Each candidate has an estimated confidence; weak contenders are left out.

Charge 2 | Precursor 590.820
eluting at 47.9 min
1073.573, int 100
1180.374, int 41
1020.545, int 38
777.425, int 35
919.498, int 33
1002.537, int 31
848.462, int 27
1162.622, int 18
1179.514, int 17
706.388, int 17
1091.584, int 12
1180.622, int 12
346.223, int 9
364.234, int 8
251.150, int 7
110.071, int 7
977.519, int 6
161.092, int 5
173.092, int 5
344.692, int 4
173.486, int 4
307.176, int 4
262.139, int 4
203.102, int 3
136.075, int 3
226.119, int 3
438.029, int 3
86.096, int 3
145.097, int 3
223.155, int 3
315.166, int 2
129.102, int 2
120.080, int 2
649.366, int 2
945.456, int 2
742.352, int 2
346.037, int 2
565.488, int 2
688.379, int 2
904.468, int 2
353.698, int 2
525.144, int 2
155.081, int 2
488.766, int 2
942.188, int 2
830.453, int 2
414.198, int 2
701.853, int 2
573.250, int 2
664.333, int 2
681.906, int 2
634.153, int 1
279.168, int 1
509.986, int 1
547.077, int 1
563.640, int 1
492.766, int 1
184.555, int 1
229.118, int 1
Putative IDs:
1) HLLPTSGAAATAA 99%
Mods: none | Calculated monoisotopic mass: 1179.6248 Da | Bond coverage: 9 of 12 | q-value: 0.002 | Protein: RNA-binding protein 4 (RBM4, Q9BWF3) | Protein positions: 275-287 | Precursor neutral mass: 1179.625 Da
Identified fragments: {"161.092": "y2", "262.139": "y3", "251.150": "b2", "364.234": "b3", "649.366": "b6", "706.388": "b7", "353.698": "b7²⁺", "777.425": "b8", "848.462": "b9", "919.498": "b10", "1020.545": "b11", "1091.584": "b12", "315.166": "y4-H2O", "346.223": "b3-H2O", "688.379": "b7-H2O", "344.692": "b7-H2O²⁺", "830.453": "b9-H2O", "1002.537": "b11-H2O", "1073.573": "b12-H2O", "223.155": "a2", "145.097": "int(AT-CO)", "155.081": "int(AT-H2O)", "173.092": "int(AT)", "414.198": "int(PTSGA)", "86.096": "imm. L/I", "110.071": "imm. H"}

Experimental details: Organism(s): Homo sapiens. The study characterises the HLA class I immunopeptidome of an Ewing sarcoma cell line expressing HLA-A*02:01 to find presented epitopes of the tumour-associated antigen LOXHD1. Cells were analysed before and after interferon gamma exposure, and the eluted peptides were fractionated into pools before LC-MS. Recorded for this sample: run type: fraction series; strain: SK-N-MC expressing HLA-A*02:01; material: cells; health: Ewing sarcoma; treatment: untreated; extract: HLA class I peptides (bb7.2 immunoprecipitation); fraction: 5. These peptides were analyzed without prior protease digestion. MS/MS acquired on Orbitrap Fusion.